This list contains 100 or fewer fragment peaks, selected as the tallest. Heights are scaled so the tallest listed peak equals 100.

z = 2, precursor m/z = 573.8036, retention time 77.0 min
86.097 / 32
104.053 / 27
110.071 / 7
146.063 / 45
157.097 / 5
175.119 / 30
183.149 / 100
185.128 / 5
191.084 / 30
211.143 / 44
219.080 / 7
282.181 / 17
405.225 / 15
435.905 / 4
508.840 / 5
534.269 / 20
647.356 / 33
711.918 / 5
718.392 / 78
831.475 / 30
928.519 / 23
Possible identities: {"MSPLALEMVR": "likely, 75%", "M(+15.99)APLALEMVR": "long shot, 25%"}
More than one sequence is compatible with the scan.
Peak labels (top candidate): 183.149: internal-PL-CO, 718.392: y6, 211.143: internal-PL, 647.356: y5, 86.097: imm(L/I), 831.475: y7, 191.084: a2, 175.119: y1, 104.053: imm(M), 928.519: y8, 534.269: y4, 282.181: internal-PLA, 405.225: y3, 219.080: b2, 185.128: internal-LA

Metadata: Sample: Microbacterium sp. LEw-1055. Sample details: strain: Viu22. Protease used: trypsin. Mass spectrometer: Q Exactive HF.